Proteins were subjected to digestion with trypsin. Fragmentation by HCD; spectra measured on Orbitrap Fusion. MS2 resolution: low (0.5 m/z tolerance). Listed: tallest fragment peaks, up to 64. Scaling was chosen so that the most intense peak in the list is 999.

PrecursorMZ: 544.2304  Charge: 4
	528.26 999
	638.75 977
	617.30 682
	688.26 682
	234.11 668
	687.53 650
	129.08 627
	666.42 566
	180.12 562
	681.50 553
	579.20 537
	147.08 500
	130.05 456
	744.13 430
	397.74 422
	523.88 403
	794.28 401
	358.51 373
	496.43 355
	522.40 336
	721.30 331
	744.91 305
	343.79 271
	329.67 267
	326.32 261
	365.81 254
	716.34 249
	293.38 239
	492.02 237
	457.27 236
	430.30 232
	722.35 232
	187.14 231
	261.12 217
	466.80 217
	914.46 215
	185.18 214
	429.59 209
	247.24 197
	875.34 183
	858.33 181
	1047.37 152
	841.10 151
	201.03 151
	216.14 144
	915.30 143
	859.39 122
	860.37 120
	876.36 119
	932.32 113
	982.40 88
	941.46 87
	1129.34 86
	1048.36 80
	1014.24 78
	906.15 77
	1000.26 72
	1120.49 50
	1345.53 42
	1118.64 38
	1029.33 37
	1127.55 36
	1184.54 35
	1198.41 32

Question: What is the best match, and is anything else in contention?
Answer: LM[Oxidation]DRFDFGEDSEHSEESK
Posterior probability: 0.99

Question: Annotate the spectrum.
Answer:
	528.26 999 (?)
	638.75 977 (y16(3+))
	617.30 682 (y11(2+))
	688.26 682 (?)
	234.11 668 (y2)
	687.53 650 (y17(3+))
	129.08 627 (y1-H2O)
	666.42 566 (?)
	180.12 562 (?)
	681.50 553 (?)
	579.20 537 (y5)
	147.08 500 (y1)
	130.05 456 (?)
	744.13 430 (?)
	397.74 422 (b6(2+))
	523.88 403 (y9(2+))
	794.28 401 (b6)
	358.51 373 (?)
	496.43 355 (?)
	522.40 336 (?)
	721.30 331 (?)
	744.91 305 (?)
	343.79 271 (?)
	329.67 267 (?)
	326.32 261 (?)
	365.81 254 (?)
	716.34 249 (y6)
	293.38 239 (?)
	492.02 237 (y4)
	457.27 236 (?)
	430.30 232 (?)
	722.35 232 (?)
	187.14 231 (?)
	261.12 217 (b2)
	466.80 217 (y8(2+))
	914.46 215 (y8-H2O)
	185.18 214 (?)
	429.59 209 (?)
	247.24 197 (?)
	875.34 183 (?)
	858.33 181 (?)
	1047.37 152 (y9)
	841.10 151 (?)
	201.03 151 (?)
	216.14 144 (y2-H2O)
	915.30 143 (y8-H2O M+1)
	859.39 122 (?)
	860.37 120 (?)
	876.36 119 (?)
	932.32 113 (y8)
	982.40 88 (?)
	941.46 87 (b7)
	1129.34 86 (?)
	1048.36 80 (y9 M+1)
	1014.24 78 (b17(2+))
	906.15 77 (b15(2+))
	1000.26 72 (?)
	1120.49 50 (?)
	1345.53 42 (?)
	1118.64 38 (?)
	1029.33 37 (y9-H2O)
	1127.55 36 (b9)
	1184.54 35 (?)
	1198.41 32 (?)

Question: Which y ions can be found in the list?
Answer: y1, y2, y4, y5, y6, y8, y9, y11, y16 and y17.